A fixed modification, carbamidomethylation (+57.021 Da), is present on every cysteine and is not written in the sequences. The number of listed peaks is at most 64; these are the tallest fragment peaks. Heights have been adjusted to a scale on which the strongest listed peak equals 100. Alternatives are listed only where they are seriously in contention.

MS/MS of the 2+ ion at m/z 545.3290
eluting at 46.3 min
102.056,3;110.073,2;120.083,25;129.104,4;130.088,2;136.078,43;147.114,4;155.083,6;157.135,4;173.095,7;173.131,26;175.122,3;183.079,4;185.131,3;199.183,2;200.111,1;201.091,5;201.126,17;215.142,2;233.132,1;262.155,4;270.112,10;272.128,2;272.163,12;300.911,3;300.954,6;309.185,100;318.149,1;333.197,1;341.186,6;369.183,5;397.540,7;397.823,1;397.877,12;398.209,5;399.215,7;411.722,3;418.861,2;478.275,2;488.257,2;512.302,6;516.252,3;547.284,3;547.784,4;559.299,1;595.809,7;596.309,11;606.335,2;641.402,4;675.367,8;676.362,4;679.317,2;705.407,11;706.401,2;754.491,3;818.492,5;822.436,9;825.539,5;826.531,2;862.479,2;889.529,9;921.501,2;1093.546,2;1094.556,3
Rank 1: SLAIVQM(ox)AIK
Chance of being right: 99%
Lower-ranked matches: none
Mods: oxidation on M7; Explained intensity: 22%; Bond coverage: 6 of 9; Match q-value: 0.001
Annotated peaks:
| m/z | ion |
|---|---|
| 147.114 | y(1)+ |
| 478.275 | y(4)+ |
| 606.335 | y(5)+ |
| 705.407 | y(6)+ |
| 818.492 | y(7)+ |
| 889.529 | y(8)+ |
| 201.126 | b(2)+ |
| 272.163 | b(3)+ |
| 129.104 | y(1)-H2O+ |
| 130.088 | y(1)-NH3+ |
| 641.402 | y(6)-CH4SO+ |
| 754.491 | y(7)-CH4SO+ |
| 173.131 | a(2)+ |

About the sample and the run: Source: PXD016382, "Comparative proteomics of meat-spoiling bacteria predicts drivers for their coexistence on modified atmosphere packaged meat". The sample: material: bacterial cells; medium: meat simulation medium; time: exponential growth phase. The peptides result from digestion with trypsin. Measured on Q Exactive HF-X (HCD).